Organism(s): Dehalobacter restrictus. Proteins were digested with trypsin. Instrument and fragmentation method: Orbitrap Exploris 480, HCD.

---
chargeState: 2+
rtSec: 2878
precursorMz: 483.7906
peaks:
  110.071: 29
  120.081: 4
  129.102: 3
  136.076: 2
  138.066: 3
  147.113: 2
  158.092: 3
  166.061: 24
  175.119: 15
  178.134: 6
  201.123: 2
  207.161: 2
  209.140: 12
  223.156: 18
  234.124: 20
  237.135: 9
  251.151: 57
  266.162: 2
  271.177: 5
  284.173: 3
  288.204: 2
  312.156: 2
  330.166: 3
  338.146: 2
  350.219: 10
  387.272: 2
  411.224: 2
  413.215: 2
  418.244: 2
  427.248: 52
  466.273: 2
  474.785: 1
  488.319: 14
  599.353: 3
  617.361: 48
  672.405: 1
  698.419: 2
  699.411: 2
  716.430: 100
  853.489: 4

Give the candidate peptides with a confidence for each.
LHVETVLR, probability 0.99

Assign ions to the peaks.
110.071 H immonium, 158.092 y1-NH3, 175.119 y1, 201.123 TV internal, 209.140 HV-CO internal, 223.156 a2, 237.135 HV internal, 251.151 b2, 271.177 y2-NH3, 288.204 y2, 312.156 VET-H2O internal, 330.166 VET internal, 350.219 b3, 387.272 y3, 418.244 y7-H2O++, 427.248 y7++, 474.785 precursor-H2O++, 488.319 y4, 599.353 y5-H2O, 617.361 y5, 698.419 y6-H2O, 716.430 y6, 853.489 y7

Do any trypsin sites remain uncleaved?
No, none.

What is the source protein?
Citramalate synthase (GQ588_12945, A0A857DM06), residues 119 to 126.

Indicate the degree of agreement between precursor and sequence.
Using the theoretical m/z of 483.7902, one obtains an error of +0.9 ppm.